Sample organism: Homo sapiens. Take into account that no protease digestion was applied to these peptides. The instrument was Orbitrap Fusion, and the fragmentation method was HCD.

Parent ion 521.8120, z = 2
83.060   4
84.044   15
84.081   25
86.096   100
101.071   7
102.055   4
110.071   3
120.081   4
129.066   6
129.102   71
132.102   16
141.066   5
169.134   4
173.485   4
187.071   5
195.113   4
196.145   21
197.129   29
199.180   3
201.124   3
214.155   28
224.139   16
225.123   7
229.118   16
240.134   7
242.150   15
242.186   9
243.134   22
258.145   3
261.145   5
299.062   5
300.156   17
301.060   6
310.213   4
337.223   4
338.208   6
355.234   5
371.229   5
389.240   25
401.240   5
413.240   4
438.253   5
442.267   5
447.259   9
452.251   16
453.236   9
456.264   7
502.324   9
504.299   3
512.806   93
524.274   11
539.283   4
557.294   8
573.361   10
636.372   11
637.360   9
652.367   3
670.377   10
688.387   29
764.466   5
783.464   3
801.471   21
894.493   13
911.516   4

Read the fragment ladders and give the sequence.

A precursor at m/z 521.8120 with charge 2+ means a neutral mass of 1041.609 Da.

With water plus a proton (19.018) as the starting point, the y ladder from the C-terminus reads:
y1 132.102: +113.084 = L/I
y2 261.145: +129.043 = E
y3 389.240: +128.095 = K
y4 502.324: +113.084 = L/I
y5 573.361: +71.037 = A
y6 688.387: +115.026 = D
y7 801.471: +113.084 = L/I
Whole peptide (MH+) minus the last y ion: 241.15 = a mass that would fit L/I + Q

Take a proton (1.007) as the start and read the b series from the N-terminus:
b2 242.150: +241.143 = a mass that would fit L/I + Q
b3 355.234: +113.084 = L/I
b(n) 911.516: +556.282 = unidentified residues
The gap from the last b ion to the whole peptide (MH+, less water) is 113.09, which corresponds to L/I

That gives [241.143 Da]LDALKEL; these steps do not settle the rest. I and L are not distinguished.

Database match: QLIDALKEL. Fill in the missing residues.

241.143 Da is QL, whose residues add up to 241.143.
Whole peptide: calculated 1041.607 Da, measured 1041.609.

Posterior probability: 99%
Peak annotations: 86.096 [immonium L/I] | 512.806 [precursor-H2O^2] | 688.387 [y6] | 214.155 [a2] | 84.081 [immonium K-NH3] | 389.240 [y3] | 243.134 [y2-H2O] | 801.471 [y7] | 300.156 [IDA internal] | 132.102 [y1] | 229.118 [ID internal] | 452.251 [b4-H2O] | 224.139 [b2-H2O] | 242.150 [b2] | 84.044 [immonium E-H2O] | 894.493 [b8-NH3] | 524.274 [b5-NH3] | 636.372 [b6-H2O] | 573.361 [y5] | 670.377 [y6-H2O] | 242.186 [LK internal] | 447.259 [b8-H2O^2] | 453.236 [b4-NH3] | 502.324 [y4] | 637.360 [b6-NH3] | 101.071 [a1] | 456.264 [b8^2] | 225.123 [b2-NH3] | 240.134 [KE-H2O internal] | 338.208 [b3-NH3] | 261.145 [y2] | 442.267 [ALKE internal] | 371.229 [y3-H2O] | 187.071 [DA internal] | 401.240 [y7^2] | 764.466 [b7-H2O] | 355.234 [b3] | 911.516 [b8] | 413.240 [LIDA internal] | 102.055 [immonium E] | 337.223 [b3-H2O] | 201.124 [ID-CO internal] | 783.464 [y7-H2O] | 258.145 [KE internal]